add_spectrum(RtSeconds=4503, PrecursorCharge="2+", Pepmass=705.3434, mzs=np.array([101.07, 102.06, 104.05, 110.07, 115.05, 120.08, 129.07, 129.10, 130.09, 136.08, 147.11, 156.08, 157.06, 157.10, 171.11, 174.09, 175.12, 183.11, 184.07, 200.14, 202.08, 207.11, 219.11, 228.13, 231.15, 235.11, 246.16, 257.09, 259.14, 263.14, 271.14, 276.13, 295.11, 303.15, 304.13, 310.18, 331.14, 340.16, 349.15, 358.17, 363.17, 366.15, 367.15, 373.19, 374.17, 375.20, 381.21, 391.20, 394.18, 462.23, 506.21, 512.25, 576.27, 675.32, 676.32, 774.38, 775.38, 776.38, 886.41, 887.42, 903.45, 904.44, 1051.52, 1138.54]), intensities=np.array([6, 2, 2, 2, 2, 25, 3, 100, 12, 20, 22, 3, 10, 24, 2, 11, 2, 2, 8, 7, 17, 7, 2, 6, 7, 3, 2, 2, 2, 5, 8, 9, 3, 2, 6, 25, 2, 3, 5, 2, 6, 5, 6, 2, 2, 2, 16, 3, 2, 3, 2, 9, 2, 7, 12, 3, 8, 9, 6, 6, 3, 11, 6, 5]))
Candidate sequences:
#1 GVNSFMVYMAYK, highly likely
Modifications: none; Elemental formula: C65H96N14O17S2; Error: +14.4 ppm; Share of listed intensity explained: 67%; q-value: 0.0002; From protein: Amidohydrolase-related domain-containing protein (DPYSL3, A0ABI7Z0G8); Residues: 277-288; Organism: Felis catus; Residues whose order the peaks leave open: G1-V2, F5-M6
Assignments:
ion	m/z
a2	129.10
immonium F	120.08
y2	310.18
b2	157.10
y1	147.11
immonium Y	136.08
int. NS	202.08
y3	381.21
y1-NH3	130.09
int. NS-CO	174.09
y4	512.25
int. NS-H2O	184.07
b3	271.14
int. SF-CO	207.11
y5	675.32
int. NSF	349.15
int. VY	263.14
int. SFM	366.15
b4-H2O	340.16
y6	774.38
int. YM	295.11
int. SF	235.11
int. MVY	394.18
int. NSF-H2O	331.14
immonium M	104.05
b4	358.17

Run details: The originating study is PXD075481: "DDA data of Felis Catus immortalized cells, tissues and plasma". Sample from Felis catus. Experimental condition: material: brain tissue; health: healthy. Digest: trypsin. Fragmentation was carried out by HCD, with Q Exactive HF as the instrument.